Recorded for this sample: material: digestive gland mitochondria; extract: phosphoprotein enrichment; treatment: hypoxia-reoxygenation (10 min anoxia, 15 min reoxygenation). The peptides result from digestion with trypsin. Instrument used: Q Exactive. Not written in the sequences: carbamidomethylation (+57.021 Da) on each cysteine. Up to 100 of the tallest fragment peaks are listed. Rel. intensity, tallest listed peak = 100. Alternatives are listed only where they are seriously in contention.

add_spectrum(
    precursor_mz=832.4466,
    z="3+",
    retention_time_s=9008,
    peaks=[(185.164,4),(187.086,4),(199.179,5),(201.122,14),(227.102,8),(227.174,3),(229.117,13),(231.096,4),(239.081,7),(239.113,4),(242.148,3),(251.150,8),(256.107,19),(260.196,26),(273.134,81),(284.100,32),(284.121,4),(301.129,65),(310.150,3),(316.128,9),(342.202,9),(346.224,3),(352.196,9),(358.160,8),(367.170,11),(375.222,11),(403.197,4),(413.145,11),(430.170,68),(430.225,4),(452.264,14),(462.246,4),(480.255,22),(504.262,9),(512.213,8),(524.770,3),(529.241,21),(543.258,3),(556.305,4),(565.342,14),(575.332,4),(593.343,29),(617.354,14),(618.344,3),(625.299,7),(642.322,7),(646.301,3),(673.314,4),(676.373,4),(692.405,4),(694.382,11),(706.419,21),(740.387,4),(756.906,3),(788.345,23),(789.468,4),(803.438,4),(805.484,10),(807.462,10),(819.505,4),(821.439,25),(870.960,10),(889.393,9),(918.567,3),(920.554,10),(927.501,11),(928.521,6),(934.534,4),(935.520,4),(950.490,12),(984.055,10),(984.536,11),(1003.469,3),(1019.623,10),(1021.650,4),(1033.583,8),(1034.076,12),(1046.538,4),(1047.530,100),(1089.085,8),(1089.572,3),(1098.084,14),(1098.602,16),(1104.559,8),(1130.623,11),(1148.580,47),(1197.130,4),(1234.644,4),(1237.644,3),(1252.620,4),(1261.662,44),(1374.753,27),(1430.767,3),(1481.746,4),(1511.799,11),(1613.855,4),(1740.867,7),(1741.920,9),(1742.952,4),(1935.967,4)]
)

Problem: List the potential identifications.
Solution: {"NWEVLIGATHLLTPEGFLEDLK": "99%"}

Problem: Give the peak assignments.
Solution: 260.196 = y2, 375.222 = y3, 504.262 = y4, 617.354 = y5, 821.439 = y7, 950.490 = y8, 1047.530 = y9, 1148.580 = y10, 1261.662 = y11, 1374.753 = y12, 1511.799 = y13, 870.960 = y16++, 927.501 = y17++, 984.055 = y18++, 1033.583 = y19++, 1098.084 = y20++, 301.129 = b2, 430.170 = b3, 529.241 = b4, 642.322 = b5, 1234.644 = b11, 803.438 = y7-H2O, 1089.085 = y20-H2O++, 1089.572 = y20-NH3++, 284.100 = b2-NH3, 413.145 = b3-NH3, 512.213 = b4-NH3, 625.299 = b5-NH3, 1104.559 = b10-NH3, 1430.767 = b13-H2O, 273.134 = a2, 199.179 = int LI-CO, 201.122 = int EV-CO, 227.102 = int PE, 227.174 = int LI, 229.117 = int EV, 239.113 = int TH, 242.148 = int IGA, 251.150 = int HL, 284.121 = int PEG, 310.150 = int ATH, 316.128 = int WE, 342.202 = int EVL, 352.196 = int THL, 358.160 = int LED, 367.170 = int GATH, 673.314 = int PEGFLE, 1034.076 = y19++ isotope

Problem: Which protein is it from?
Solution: STXBP1 (MEDL_53419, A0A8S3U5K4), residues 585 to 606; it is shared, with other genes numbering 1.